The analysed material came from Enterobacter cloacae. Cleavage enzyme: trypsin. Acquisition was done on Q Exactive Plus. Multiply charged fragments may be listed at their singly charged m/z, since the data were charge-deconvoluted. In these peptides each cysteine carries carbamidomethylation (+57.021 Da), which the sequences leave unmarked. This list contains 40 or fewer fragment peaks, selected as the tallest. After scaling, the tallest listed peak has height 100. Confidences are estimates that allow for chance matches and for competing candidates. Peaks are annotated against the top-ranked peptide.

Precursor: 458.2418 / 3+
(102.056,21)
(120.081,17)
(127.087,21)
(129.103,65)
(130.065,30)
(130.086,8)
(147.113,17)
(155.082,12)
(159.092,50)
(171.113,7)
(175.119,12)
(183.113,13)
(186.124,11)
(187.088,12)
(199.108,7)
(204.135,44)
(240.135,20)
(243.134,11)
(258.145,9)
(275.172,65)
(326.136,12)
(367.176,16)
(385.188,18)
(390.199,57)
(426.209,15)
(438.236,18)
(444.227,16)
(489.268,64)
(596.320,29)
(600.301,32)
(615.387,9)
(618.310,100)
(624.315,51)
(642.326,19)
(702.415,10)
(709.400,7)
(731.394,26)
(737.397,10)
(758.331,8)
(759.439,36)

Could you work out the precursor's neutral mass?
The value is 1371.704 Da, the product of (m/z − 1.00728) and 3.

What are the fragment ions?
m/z 147.11: y1
m/z 204.14: y2
m/z 275.17: y3
m/z 390.20: y4
m/z 489.27: y5
m/z 618.31: y6
m/z 731.39: y7
m/z 258.15: b2
m/z 642.33: b5
m/z 129.10: y1-H2O
m/z 130.09: y1-NH3
m/z 186.12: y2-H2O
m/z 187.09: y4-NH3++
m/z 600.30: y6-H2O
m/z 240.14: b2-H2O
m/z 438.24: b4-H2O
m/z 624.32: b5-H2O
m/z 737.40: b6-H2O
m/z 102.06: a1
m/z 171.11: internal PT-CO
m/z 199.11: internal PT
m/z 243.13: internal LE
m/z 367.18: internal PTW-H2O
m/z 385.19: internal PTW
m/z 159.09: imm W

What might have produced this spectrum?
  EKPTWLEVDAGK 0.99